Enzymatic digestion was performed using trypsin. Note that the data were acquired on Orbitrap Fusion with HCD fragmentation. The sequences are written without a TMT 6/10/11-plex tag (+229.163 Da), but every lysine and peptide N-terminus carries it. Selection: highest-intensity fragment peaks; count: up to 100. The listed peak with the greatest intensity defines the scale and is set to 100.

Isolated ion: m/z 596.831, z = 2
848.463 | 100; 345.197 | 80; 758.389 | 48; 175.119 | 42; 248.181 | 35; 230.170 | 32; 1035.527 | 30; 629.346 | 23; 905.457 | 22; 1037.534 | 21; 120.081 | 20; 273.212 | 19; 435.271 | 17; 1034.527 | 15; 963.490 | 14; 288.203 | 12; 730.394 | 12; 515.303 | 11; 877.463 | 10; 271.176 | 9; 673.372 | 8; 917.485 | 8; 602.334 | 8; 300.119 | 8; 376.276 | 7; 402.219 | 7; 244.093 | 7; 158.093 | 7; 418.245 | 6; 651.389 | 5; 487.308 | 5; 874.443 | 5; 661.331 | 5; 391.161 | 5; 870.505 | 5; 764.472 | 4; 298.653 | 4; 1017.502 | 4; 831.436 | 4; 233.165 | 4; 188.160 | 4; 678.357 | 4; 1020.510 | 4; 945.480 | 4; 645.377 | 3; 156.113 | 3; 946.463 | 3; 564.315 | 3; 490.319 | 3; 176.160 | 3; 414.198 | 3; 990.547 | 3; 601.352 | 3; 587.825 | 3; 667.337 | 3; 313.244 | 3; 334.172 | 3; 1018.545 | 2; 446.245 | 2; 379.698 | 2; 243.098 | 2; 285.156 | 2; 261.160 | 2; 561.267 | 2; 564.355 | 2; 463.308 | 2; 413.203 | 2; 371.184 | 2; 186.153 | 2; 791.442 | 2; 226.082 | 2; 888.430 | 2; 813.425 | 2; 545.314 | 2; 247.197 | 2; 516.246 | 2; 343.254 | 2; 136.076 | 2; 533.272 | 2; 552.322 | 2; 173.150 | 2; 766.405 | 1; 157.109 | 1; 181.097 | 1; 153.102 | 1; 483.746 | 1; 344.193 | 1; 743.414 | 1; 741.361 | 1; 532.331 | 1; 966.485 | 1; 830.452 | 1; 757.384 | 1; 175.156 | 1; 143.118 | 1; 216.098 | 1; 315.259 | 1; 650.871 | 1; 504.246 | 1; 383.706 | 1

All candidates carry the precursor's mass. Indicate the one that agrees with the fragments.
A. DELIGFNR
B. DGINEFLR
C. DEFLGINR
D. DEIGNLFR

Selected: B, DGINEFLR. Ion types: b and y; matched: 4 for A, 14 for B, 4 for C and 6 for D.

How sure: 99%
Peak identities:
* 120.081 = imm F
* 157.109 = y1-18
* 158.093 = y1-17
* 175.119 = y1
* 216.098 = internal NE-28
* 226.082 = internal NE-18
* 230.170 = cleaved tag
* 233.165 = internal FL-28
* 244.093 = internal NE
* 261.160 = internal FL
* 271.176 = y2-17
* 285.156 = internal GIN
* 288.203 = y2
* 345.197 = b1
* 391.161 = internal NEF
* 402.219 = b2
* 414.198 = internal GINE
* 418.245 = y3-17
* 435.271 = y3
* 487.308 = a3
* 504.246 = internal INEF
* 515.303 = b3
* 564.315 = y4
* 587.825 = p-18^2
* 601.352 = a4
* 629.346 = b4
* 661.331 = y5-17
* 678.357 = y5
* 730.394 = a5
* 741.361 = b5-17
* 758.389 = b5
* 791.442 = y6
* 830.452 = y7-18
* 831.436 = y7-17
* 848.463 = y7
* 877.463 = a6
* 888.430 = b6-17
* 905.457 = b6
* 990.547 = a7
* 1018.545 = b7